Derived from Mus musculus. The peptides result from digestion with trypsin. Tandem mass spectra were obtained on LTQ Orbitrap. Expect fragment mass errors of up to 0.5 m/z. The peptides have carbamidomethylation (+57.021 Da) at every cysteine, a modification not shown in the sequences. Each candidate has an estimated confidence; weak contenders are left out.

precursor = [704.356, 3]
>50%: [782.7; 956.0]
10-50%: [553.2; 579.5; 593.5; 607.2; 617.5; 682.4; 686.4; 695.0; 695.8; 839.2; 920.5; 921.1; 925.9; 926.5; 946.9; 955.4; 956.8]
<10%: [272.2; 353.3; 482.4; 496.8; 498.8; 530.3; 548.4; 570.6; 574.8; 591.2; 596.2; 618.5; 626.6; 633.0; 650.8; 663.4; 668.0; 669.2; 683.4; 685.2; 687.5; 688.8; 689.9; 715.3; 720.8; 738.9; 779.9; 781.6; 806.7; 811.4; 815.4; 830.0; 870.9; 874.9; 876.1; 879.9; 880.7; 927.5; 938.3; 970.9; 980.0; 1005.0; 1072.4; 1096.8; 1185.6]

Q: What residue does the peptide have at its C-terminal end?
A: That is lysine (K).

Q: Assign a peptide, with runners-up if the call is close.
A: SLAYLSAATHGLDEEAESLK(+6.02)
Reliability: 0.99

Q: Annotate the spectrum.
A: 353.3 = y3 | 482.4 = y4 | 553.2 = y5 | 682.4 = y6 | 811.4 = y7 | 926.5 = y8 | 617.5 = y11^2+ | 668.0 = y12^2+ | 738.9 = y14^2+ | 782.7 = y15^2+ | 839.2 = y16^2+ | 920.5 = y17^2+ | 956.0 = y18^2+ | 272.2 = b3 | 548.4 = b5 | 1072.4 = b11 | 1185.6 = b12 | 593.5 = b12^2+ | 650.8 = b13^2+ | 715.3 = b14^2+ | 779.9 = b15^2+ | 815.4 = b16^2+ | 879.9 = b17^2+ | 980.0 = b19^2+ | 946.9 = y18-18^2+ | 530.3 = b5-18 | 870.9 = b17-18^2+ | 683.4 = y6 isotope | 927.5 = y8 isotope

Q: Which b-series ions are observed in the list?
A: b3, b5, b11, b12, b13, b14, b15, b16, b17 and b19.

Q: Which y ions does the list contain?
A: y3, y4, y5, y6, y7, y8, y11, y12, y14, y15, y16, y17 and y18.

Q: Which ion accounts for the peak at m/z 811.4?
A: m/z 811.4: y7, the last 7 residues (EEAESLK), charge 1+.

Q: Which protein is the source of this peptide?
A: Coatomer subunit alpha (Copa, Q8CIE6), residues 756 to 775.